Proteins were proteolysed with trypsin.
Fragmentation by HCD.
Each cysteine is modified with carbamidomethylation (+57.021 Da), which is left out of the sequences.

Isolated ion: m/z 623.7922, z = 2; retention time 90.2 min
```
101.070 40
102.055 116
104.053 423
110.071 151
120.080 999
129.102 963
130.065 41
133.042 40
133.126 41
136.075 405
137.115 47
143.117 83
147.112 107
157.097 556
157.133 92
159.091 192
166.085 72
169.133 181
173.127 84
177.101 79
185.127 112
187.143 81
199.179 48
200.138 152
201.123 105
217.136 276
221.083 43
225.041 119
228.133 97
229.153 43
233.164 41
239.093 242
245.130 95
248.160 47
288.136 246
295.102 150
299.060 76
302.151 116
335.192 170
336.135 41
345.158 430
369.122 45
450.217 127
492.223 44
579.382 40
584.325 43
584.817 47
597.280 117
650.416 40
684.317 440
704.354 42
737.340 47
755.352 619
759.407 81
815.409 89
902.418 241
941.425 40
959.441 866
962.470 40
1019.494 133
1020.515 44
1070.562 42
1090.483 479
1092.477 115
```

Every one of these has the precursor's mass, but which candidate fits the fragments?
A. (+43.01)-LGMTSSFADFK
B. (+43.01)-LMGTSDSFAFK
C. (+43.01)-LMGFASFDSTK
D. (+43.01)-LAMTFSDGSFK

Result: C, (+43.01)-LMGFASFDSTK. The matched b and y ions number 5 for A, 7 for B, 14 for C and 4 for D.

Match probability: 0.99
Ion assignments:
immonium F: 120.080
a1: 129.102
y9: 959.441
y7: 755.352
b1: 157.097
y10: 1090.483
y6: 684.317
b3: 345.158
immonium M: 104.053
b2: 288.136
y8: 902.418
y3: 335.192
y4: 450.217
y5: 597.280
y1: 147.112
y2: 248.160
y7-H2O: 737.340
b4: 492.223
internal MGF: 336.135
y9-H2O: 941.425